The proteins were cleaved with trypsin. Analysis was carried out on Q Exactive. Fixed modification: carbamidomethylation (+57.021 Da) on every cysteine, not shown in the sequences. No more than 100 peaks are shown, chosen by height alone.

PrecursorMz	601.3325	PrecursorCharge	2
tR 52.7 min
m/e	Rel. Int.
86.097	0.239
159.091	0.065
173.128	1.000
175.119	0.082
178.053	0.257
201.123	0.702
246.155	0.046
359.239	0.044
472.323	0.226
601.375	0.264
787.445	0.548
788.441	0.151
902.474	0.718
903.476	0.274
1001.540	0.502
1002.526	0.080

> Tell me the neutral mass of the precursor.
Multiplying (m/z − 1.00728) by 2 gives a neutral mass of 1200.650 Da.

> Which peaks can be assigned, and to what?
175.119 y1, 246.155 y2, 359.239 y3, 472.323 y4, 787.445 y6, 902.474 y7, 1001.540 y8, 201.123 b2, 173.128 a2, 86.097 immonium L/I, 159.091 immonium W, 788.441 y6 iso1, 903.476 y7 iso1

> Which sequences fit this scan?
SLVDWELLAR - very high, 99%

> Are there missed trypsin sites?
The peptide contains none.

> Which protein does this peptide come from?
uroporphyrinogen-III C-methyltransferase (RAM_25450, A0A9R0NZN7), residues 317 to 326.

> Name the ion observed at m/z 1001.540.
You are looking at y8 at m/z 1001.540, which corresponds to the last 8 residues (VDWELLAR), charge 1+.

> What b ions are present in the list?
b2.